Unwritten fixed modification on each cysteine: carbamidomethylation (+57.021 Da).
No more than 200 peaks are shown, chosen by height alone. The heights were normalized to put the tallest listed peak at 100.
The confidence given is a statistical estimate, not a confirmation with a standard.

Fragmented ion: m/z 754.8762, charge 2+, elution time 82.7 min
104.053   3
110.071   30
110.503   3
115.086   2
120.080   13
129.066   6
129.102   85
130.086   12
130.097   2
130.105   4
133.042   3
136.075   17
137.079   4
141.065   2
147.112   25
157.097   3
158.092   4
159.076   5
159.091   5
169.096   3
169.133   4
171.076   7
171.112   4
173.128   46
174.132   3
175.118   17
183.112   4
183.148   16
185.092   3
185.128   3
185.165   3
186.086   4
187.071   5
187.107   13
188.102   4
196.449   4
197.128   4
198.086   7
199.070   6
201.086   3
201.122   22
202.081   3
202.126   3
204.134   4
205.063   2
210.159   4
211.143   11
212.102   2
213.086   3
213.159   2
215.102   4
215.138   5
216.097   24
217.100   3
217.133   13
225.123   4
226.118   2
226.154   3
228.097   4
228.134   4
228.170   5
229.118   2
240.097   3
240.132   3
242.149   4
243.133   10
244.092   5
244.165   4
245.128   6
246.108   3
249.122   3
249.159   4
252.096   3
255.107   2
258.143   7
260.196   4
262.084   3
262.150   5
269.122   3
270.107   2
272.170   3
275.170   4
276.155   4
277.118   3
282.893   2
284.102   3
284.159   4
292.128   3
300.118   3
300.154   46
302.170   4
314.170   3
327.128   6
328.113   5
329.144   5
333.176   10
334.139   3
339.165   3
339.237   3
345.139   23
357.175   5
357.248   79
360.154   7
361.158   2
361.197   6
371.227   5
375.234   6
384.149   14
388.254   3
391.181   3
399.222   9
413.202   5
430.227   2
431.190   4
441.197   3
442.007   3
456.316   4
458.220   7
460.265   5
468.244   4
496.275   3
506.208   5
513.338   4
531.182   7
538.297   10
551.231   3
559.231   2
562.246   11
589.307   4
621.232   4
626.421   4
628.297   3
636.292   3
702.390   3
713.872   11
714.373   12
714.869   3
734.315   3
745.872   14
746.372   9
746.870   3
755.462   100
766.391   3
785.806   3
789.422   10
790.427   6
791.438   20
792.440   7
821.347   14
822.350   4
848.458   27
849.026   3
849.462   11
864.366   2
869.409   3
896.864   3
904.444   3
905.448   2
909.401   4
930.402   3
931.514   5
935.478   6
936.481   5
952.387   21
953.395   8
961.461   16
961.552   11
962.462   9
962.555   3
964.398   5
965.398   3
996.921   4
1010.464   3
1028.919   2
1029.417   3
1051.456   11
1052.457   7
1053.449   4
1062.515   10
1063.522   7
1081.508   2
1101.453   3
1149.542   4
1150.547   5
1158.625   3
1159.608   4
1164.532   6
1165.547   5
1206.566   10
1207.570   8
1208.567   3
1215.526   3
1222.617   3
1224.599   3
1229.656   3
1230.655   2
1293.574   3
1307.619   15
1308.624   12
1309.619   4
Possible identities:
1. QSAGGM[Oxidation]LGPGVYLSR (prob. 0.90)
PTMs: oxidation on M6
Precursor mass error: -4.9 ppm
Explained intensity: 16%
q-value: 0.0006
Observed mass: 1507.738 Da
Fragment assignments: y8 at 848.458, b2 at 216.097, y7 at 791.438, Y immonium at 136.075, y1 at 175.118, b5-NH3 at 384.149, precursor-H2O++ at 745.872, y8 iso1 at 849.462, y4 at 538.297, precursor-H2O++ iso1 at 746.372, b2-H2O at 198.086, b6-NH3 at 531.182, y7 iso1 at 792.440, b4-NH3 at 327.128, b2-NH3 at 199.070, y3 at 375.234, y2 at 262.150, a2 at 188.102, y1-NH3 at 158.092, Y immonium iso1 at 137.079, precursor-H2O++ iso2 at 746.870, y13-CH4SO at 1229.656, M immonium at 104.053, b3-H2O at 269.122, y12 at 1222.617, y12-CH4SO at 1158.625, b2 iso1 at 217.100, b3-NH3 at 270.107, y13-CH4SO iso1 at 1230.655
Another precursor seems to contribute: TVTGSTGDSLEVWR/2 at m/z 754.37, with b2 at 201.122, b3 at 302.170, y2 at 361.197, y3 at 460.265, y4 at 589.307, y5 at 702.390, y6 at 789.422, y7 at 904.444, y9 at 1062.515, y10 at 1149.542, y11 at 1206.566, y12 at 1307.619

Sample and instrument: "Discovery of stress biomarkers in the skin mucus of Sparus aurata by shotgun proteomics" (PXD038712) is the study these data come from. Organism: Sparus aurata. Conditions of this sample: material: skin mucus; treatment: hypoxia. Proteolysis: trypsin. Acquisition was done on Q Exactive.